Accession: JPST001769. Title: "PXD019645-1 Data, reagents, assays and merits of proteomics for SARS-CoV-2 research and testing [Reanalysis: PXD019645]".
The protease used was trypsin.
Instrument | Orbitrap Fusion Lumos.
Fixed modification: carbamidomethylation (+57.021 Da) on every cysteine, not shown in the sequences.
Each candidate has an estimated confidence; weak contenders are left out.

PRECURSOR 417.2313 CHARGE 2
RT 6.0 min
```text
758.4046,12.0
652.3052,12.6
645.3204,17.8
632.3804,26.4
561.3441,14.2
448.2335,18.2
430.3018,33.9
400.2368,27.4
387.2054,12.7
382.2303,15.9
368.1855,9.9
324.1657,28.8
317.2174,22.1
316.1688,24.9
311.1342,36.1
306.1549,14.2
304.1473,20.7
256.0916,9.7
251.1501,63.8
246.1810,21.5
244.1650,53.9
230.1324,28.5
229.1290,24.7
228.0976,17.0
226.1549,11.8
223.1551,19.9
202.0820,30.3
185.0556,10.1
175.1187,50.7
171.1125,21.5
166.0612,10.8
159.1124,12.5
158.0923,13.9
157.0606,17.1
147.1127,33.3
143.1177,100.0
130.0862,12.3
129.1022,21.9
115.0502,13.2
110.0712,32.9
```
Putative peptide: SNAMLAVK (0.99)
Modifications: none
Theoretical neutral mass: 832.4477 Da
Intensity explained: 28%
Backbone bonds with an ion: 6 of 7
Observed mass: 832.448 Da
Order not shown by the fragments: S1-N2
Annotated peaks:
ion	m/z
y1	147.1127
y2	246.1810
y3	317.2174
y4	430.3018
y5	561.3441
y6	632.3804
b2	202.0820
y1-H2O	129.1022
y1-NH3	130.0862
b2-NH3	185.0556
b3-NH3	256.0916
internal AML	316.1688
internal AMLA	387.2054